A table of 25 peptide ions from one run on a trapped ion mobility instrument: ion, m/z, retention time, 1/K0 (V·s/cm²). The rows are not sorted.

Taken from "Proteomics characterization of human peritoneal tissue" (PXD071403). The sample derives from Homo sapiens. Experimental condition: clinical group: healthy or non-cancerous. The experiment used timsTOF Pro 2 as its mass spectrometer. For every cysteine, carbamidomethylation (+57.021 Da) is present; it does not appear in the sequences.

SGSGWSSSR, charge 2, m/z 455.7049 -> 1/K0 0.788, RT 5.9 min
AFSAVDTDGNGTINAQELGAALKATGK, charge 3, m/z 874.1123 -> 1/K0 1.076, RT 60.4 min
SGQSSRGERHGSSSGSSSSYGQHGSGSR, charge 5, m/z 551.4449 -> 1/K0 0.827, RT 2.9 min
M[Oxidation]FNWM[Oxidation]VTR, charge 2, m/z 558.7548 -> 1/K0 0.878, RT 40.7 min
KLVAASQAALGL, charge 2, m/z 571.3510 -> 1/K0 0.874, RT 43.0 min
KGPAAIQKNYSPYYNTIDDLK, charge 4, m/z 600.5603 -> 1/K0 0.886, RT 40.4 min
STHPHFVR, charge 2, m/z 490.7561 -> 1/K0 0.824, RT 4.6 min
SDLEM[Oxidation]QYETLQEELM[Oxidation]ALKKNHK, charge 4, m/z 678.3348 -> 1/K0 0.878, RT 62.2 min
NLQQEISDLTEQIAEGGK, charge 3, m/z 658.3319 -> 1/K0 0.876, RT 83.1 min
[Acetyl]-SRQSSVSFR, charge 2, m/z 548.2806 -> 1/K0 0.871, RT 14.4 min
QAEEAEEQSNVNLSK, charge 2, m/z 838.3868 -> 1/K0 1.025, RT 14.2 min
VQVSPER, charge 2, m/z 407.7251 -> 1/K0 0.735, RT 6.0 min
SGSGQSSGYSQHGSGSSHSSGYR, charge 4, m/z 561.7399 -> 1/K0 0.847, RT 4.8 min
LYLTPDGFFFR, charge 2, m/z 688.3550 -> 1/K0 0.962, RT 75.5 min
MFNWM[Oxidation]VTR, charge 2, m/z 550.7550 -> 1/K0 0.854, RT 48.8 min
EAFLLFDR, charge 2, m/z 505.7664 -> 1/K0 0.821, RT 65.3 min
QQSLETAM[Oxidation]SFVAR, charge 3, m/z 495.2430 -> 1/K0 0.787, RT 35.6 min
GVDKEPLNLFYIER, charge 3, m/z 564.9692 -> 1/K0 0.847, RT 60.8 min
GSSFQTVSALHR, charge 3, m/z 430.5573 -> 1/K0 0.727, RT 21.7 min
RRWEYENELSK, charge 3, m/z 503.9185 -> 1/K0 0.769, RT 19.6 min
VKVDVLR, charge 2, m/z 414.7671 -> 1/K0 0.789, RT 43.3 min
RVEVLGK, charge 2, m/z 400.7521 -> 1/K0 0.788, RT 8.0 min
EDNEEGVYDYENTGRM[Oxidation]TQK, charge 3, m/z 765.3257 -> 1/K0 0.910, RT 20.7 min
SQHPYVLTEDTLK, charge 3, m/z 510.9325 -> 1/K0 0.803, RT 28.9 min
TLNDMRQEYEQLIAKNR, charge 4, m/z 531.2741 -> 1/K0 0.811, RT 54.6 min